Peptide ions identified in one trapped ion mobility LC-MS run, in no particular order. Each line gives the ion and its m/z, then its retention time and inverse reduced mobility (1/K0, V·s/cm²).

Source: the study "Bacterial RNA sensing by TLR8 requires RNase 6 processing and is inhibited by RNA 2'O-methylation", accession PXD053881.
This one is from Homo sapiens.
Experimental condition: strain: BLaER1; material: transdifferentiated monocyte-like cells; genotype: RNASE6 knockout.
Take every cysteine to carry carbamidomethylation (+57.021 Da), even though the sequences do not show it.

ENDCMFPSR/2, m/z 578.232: 26.5 min, 1/K0 0.866
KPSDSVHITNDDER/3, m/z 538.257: 8.3 min, 1/K0 0.830
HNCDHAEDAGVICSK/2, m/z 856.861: 8.0 min, 1/K0 1.056
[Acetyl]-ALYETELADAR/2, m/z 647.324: 54.0 min, 1/K0 0.950
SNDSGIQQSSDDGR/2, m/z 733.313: 6.9 min, 1/K0 0.953
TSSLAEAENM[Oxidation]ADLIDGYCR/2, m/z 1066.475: 66.6 min, 1/K0 1.182
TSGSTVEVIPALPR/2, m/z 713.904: 61.6 min, 1/K0 0.986
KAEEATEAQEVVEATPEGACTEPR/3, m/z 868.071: 41.6 min, 1/K0 1.079
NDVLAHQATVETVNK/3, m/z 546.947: 23.4 min, 1/K0 0.826
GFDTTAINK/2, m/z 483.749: 22.7 min, 1/K0 0.797
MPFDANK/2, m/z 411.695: 18.3 min, 1/K0 0.713
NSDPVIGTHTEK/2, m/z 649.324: 8.6 min, 1/K0 0.953
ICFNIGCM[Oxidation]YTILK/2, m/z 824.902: 77.1 min, 1/K0 1.057
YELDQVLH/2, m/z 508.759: 52.4 min, 1/K0 0.855
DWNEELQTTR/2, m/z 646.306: 41.2 min, 1/K0 0.926
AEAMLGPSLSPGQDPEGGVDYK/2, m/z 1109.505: 62.1 min, 1/K0 1.216
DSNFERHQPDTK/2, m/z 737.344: 26.9 min, 1/K0 0.995
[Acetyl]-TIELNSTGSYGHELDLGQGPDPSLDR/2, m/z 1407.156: 62.1 min, 1/K0 1.361
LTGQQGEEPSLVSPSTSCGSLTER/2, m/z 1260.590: 50.8 min, 1/K0 1.277
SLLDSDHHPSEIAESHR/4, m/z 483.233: 22.4 min, 1/K0 0.789
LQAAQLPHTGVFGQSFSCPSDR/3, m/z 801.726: 63.7 min, 1/K0 0.914
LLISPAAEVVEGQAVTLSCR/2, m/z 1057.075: 80.6 min, 1/K0 1.189
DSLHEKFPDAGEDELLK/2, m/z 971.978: 53.4 min, 1/K0 1.147
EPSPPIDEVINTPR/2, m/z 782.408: 59.0 min, 1/K0 1.040
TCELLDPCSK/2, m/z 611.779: 33.2 min, 1/K0 0.904
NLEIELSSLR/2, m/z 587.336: 67.5 min, 1/K0 0.903
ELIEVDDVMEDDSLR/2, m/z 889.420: 75.2 min, 1/K0 1.097
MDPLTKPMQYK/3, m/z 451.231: 32.4 min, 1/K0 0.768
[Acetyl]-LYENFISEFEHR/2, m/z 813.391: 84.5 min, 1/K0 1.082
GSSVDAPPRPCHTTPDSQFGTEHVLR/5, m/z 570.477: 35.1 min, 1/K0 0.887
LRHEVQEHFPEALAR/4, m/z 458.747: 27.8 min, 1/K0 0.834
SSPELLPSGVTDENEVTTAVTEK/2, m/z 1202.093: 69.4 min, 1/K0 1.274
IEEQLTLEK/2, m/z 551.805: 33.4 min, 1/K0 0.894
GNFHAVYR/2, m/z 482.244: 9.8 min, 1/K0 0.837
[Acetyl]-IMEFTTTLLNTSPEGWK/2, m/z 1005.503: 94.8 min, 1/K0 1.162
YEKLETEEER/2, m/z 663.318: 9.1 min, 1/K0 0.979
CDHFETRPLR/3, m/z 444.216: 10.9 min, 1/K0 0.781
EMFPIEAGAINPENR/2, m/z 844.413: 69.4 min, 1/K0 1.060
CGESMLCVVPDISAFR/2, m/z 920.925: 92.1 min, 1/K0 1.138
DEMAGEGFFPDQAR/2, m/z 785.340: 61.6 min, 1/K0 1.001
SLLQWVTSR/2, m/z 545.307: 73.9 min, 1/K0 0.879
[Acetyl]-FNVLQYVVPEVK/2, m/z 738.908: 94.1 min, 1/K0 0.989
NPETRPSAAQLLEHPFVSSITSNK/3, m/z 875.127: 65.9 min, 1/K0 0.970
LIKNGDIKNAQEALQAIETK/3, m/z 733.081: 68.9 min, 1/K0 0.978
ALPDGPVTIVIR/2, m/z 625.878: 68.8 min, 1/K0 0.935
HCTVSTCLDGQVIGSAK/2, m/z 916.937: 34.8 min, 1/K0 1.117
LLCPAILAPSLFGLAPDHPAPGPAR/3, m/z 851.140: 87.8 min, 1/K0 1.101
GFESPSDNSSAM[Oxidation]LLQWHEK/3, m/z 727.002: 59.4 min, 1/K0 0.911
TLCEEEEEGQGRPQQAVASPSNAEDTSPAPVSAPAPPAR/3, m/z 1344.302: 46.6 min, 1/K0 1.143